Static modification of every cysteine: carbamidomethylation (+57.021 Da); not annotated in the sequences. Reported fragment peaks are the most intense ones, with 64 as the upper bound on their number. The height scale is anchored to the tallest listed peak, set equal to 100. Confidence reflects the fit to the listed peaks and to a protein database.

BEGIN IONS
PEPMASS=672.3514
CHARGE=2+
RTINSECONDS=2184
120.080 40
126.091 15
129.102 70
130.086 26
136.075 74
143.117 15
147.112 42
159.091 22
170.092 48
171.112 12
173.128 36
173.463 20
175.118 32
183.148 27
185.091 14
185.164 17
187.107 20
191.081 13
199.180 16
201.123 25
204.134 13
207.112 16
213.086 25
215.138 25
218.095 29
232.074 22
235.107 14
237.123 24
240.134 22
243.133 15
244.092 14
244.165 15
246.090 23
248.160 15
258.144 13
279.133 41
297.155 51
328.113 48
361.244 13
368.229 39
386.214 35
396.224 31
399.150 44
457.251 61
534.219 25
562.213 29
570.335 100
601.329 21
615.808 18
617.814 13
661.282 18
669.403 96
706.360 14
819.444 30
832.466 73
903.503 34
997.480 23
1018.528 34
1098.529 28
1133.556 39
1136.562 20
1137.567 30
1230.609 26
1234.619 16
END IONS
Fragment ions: y1 +R (175.12), y3 +PN (386.21), y4 +A (457.25), y5 +I (570.34), y6 +V (669.40), y7 +Y (832.47), y8 +A (903.50), y9 +D (1018.53), y10 +D (1133.56), y11 +P (1230.61), y11^2+ (615.81), a2 (183.15), internal-PDD (328.11), internal-IAPN (396.22), internal-PDDA (399.15), internal-PDDAY (562.21), internal-PDDAYV (661.28), imm. Y (136.08)
Rank 1: IPDDAYVIAPNR, probability 99%
Modifications: none | Molecular formula: C60H94N16O19 | Theoretical neutral mass: 1342.6881 Da | Precursor mass error: +0.1 ppm | Backbone bonds with an ion: 10 of 11

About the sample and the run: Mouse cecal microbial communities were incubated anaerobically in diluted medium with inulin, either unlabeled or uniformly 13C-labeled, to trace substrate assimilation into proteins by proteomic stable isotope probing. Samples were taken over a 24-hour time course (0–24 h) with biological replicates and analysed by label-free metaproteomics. The proteins had been digested by trypsin. MS2 spectra: HCD, acquired on Orbitrap Fusion.